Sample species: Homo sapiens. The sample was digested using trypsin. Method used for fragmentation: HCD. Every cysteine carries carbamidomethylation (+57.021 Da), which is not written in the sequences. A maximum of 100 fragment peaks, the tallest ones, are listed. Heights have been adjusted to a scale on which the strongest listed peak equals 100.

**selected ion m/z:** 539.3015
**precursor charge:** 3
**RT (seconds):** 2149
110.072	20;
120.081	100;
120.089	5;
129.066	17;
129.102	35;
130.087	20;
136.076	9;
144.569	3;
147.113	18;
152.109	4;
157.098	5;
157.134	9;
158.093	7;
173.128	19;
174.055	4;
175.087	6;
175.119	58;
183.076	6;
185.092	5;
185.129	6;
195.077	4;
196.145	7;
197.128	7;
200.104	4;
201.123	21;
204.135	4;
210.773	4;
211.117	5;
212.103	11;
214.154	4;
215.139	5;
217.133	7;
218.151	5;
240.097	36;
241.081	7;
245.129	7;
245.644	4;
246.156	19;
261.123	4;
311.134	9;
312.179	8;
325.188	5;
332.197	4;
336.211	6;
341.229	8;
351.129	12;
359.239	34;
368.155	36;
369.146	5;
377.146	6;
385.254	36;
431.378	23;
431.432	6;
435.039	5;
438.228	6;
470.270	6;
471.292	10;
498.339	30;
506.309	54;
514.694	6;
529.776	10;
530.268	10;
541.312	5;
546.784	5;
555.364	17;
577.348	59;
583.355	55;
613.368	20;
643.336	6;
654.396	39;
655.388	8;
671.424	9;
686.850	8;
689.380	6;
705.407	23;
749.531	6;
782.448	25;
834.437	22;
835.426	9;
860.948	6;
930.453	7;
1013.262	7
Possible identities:
  LARLEAQEQAFLAR (high)
Precursor error: -0.9 ppm | Share of listed intensity explained: 46% | Bond coverage: 11 of 13 | Protein: G patch domain-containing protein 4 (GPATCH4, Q5T3I0) | Protein's organism: Homo sapiens | Precursor neutral mass: 1614.883 Da
Peak identities: 120.081: imm F, 157.134: a2, 158.093: y1-NH3, 175.119: y1, 185.129: b2, 200.104: internal-AQ, 246.156: y2, 332.197: internal-AFL, 341.229: b3, 359.239: y3, 470.270: internal-ARLE, 506.309: y4, 546.784: b10-H2O(2+), 555.364: a5, 577.348: y5, 583.355: b5, 654.396: b6, 705.407: y6, 782.448: b7, 834.437: y7